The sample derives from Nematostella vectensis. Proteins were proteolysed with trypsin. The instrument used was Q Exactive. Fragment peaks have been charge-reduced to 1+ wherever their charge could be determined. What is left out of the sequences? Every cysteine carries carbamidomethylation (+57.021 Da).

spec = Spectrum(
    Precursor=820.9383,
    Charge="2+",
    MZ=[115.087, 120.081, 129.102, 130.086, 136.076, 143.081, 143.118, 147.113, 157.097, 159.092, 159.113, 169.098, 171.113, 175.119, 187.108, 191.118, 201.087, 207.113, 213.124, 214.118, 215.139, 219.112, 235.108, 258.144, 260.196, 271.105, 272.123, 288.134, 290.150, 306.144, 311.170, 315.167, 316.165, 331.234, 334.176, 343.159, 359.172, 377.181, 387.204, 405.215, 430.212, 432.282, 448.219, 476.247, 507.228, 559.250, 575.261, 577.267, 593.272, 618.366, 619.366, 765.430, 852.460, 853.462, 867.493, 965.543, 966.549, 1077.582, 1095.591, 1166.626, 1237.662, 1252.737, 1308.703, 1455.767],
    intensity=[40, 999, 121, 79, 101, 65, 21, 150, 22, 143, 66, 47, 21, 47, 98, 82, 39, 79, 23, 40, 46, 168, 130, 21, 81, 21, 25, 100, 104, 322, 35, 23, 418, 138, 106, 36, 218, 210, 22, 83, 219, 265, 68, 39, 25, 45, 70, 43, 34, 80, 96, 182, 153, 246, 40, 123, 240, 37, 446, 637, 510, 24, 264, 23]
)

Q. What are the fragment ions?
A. y1 at 147.113 | y2 at 260.196 | y3 at 331.234 | y4 at 432.282 | y5 at 618.366 | y6 at 765.430 | y7 at 852.460 | y8 at 965.543 | b2 at 187.108 | b3 at 334.176 | b4 at 405.215 | b5 at 476.247 | y1-18 at 129.102 | y1-17 at 130.086 | b2-18 at 169.098 | b3-18 at 316.165 | b4-18 at 387.204 | a2 at 159.113 | int. AAA at 214.118 | int. AAE at 272.123 | int. SFA-18 at 288.134 | int. FAA at 290.150 | int. SFA at 306.144 | int. AAAE at 343.159 | int. WTA at 359.172 | int. SFAA at 377.181 | imm(F) at 120.081 | imm(W) at 159.092

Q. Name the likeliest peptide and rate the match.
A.
1. VSFAAAELSFWTAIK | 0.99